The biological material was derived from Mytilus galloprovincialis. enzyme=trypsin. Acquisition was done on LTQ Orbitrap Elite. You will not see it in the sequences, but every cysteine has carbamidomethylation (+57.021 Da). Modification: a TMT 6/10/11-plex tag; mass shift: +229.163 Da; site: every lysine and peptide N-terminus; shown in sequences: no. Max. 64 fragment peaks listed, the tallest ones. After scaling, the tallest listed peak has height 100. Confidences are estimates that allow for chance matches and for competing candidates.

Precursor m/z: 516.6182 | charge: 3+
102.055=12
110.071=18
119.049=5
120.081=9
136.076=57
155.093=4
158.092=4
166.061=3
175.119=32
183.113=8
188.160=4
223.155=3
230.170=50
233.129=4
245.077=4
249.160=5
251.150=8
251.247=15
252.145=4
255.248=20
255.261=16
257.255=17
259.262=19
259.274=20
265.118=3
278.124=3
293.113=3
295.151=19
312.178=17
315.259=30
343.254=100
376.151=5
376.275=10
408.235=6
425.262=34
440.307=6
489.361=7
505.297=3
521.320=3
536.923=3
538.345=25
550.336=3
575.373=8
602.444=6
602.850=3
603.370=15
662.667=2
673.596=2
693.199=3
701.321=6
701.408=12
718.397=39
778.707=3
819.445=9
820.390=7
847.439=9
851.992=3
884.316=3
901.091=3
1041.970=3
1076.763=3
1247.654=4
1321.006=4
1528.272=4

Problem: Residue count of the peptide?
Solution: It has 10 residues.

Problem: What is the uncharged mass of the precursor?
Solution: Computed: 1546.833 Da. Method: (m/z − 1.00728) × 3.

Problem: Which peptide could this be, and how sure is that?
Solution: LPYDEYILHR (0.99)

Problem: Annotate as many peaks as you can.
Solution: 343.254 [b1], 136.076 [imm Y], 230.170 [intact tag], 718.397 [b4], 425.262 [y3], 175.119 [y1], 315.259 [a1], 538.345 [y4], 295.151 [y2-NH3], 110.071 [imm H], 312.178 [y2], 603.370 [b3], 102.055 [imm E], 701.408 [y5], 847.439 [b5], 819.445 [a5], 575.373 [a3], 251.150 [int LH], 408.235 [y3-NH3], 440.307 [b2], 376.151 [int PYD], 158.092 [y1-NH3], 245.077 [int DE], 265.118 [int EY-CO], 223.155 [int LH-CO], 521.320 [y4-NH3], 293.113 [int EY]

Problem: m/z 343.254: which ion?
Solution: m/z 343.254 is labelled b1, which refers to the first residue (L), charge 1+.

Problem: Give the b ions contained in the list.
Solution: b1, b2, b3, b4 and b5.